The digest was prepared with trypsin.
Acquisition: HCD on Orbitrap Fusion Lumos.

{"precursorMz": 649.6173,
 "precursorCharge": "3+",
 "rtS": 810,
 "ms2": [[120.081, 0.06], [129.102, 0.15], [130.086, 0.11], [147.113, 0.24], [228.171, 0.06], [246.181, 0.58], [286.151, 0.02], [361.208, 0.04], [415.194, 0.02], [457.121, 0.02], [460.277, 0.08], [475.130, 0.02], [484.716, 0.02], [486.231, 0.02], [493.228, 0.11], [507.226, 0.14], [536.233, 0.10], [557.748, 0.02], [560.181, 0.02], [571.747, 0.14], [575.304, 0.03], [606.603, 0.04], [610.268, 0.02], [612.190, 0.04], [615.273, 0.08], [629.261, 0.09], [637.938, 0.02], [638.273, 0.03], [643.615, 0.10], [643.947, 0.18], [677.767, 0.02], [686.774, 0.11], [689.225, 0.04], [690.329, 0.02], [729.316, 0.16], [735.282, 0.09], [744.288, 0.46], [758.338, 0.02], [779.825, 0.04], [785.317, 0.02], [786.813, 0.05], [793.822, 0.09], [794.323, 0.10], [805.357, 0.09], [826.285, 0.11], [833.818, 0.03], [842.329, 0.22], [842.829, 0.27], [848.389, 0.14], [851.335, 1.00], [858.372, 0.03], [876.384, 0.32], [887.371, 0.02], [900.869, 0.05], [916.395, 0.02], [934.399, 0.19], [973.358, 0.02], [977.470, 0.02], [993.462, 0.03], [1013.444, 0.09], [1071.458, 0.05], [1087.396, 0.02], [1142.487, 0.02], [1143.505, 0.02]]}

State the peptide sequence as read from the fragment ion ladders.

Precursor record: m/z 649.6173 | charge 3+ | neutral mass 1945.830 Da.

y fragments, read from the C-terminus, starting with one water and one proton (19.018):
y1 147.113: +128.095 = K
y2 246.181: +99.068 = V
y3 361.208: +115.027 = D
y4 460.277: +99.069 = V
y5 575.304: +115.027 = D
y6 690.329: +115.025 = D
y7 805.357: +115.028 = D
y8 934.399: +129.042 = E
y9 1071.458: +137.059 = H
What is left from the last y ion to MH+: 875.38 = unidentified residues

Start at 1.007 (a proton) and follow the b series from the N-terminus:
b2 286.151: +285.144 = maybe E + R, or V + W; order not shown
b3 415.194: +129.043 = E
b4 486.231: +71.037 = A
b5 615.273: +129.042 = E
b6 729.316: +114.043 = N
b7 876.384: +147.068 = F
b8 1013.444: +137.060 = H
b9 1142.487: +129.043 = E

What the steps support is [285.144 Da]EAENFHEDDDVDVK; they leave the rest open.

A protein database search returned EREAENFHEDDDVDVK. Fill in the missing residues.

285.144 Da is ER, whose residues add up to 285.144.
Calculated mass 1945.829 Da; observed 1945.830 Da.

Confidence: 0.99
Ion assignments: 851.34 [b14^2], 246.18 [y2], 744.29 [b12^2], 876.38 [b7], 842.83 [b14-NH3^2], 147.11 [y1], 842.33 [b14-H2O^2], 934.40 [y8], 643.95 [parent-NH3^3], 729.32 [b6], 129.10 [y1-H2O], 571.75 [b9^2], 507.23 [b8^2], 848.39 [a7], 130.09 [y1-NH3], 686.77 [b11^2], 794.32 [b13^2 isotope], 536.23 [y9^2], 643.62 [parent-H2O^3], 793.82 [b13^2], 1013.44 [b8], 629.26 [b10^2], 805.36 [y7], 735.28 [b12-H2O^2], 460.28 [y4], 615.27 [b5], 120.08 [imm(F)], 228.17 [y2-H2O], 1071.46 [y9], 900.87 [b15^2], 606.60 [y15^3], 361.21 [y3], 575.30 [y5], 858.37 [b7-H2O], 1142.49 [b9], 690.33 [y6], 677.77 [b11-H2O^2], 475.13 [int EDDD], 916.40 [y8-H2O], 486.23 [b4], 415.19 [b3], 286.15 [b2]